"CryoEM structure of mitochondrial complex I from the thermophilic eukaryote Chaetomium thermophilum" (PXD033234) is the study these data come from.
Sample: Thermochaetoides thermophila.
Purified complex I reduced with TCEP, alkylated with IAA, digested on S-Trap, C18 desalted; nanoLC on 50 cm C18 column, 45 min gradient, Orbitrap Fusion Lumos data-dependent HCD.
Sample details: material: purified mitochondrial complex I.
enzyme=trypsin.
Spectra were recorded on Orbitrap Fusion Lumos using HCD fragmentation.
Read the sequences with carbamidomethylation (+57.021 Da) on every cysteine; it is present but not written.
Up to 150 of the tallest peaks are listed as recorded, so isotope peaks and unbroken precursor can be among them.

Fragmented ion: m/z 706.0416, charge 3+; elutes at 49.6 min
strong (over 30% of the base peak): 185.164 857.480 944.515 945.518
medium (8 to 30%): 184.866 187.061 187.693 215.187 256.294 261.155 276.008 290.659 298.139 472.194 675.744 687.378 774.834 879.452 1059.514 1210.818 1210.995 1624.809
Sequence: LVGPMTPEAYISGIQNAINK
Match confidence: 90%
Not ruled out: none
Precursor error: -0.2 ppm; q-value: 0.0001; Protein: UAS domain-containing protein (CTHT_0011650, G0S0Y2); Protein positions: 301-320; Organism: Chaetomium thermophilum; Observed mass: 2115.103 Da; Order not fixed by the main ion series: L1-Y10, G13-I14, Q15-I18, N19-K20
Peak annotations:
m/z 185.164: a2
m/z 261.155: y2
m/z 298.139: int(PEA)
m/z 687.378: y6
m/z 857.480: y8
m/z 944.515: y9
m/z 945.518: y9 M+1
m/z 1059.514: b10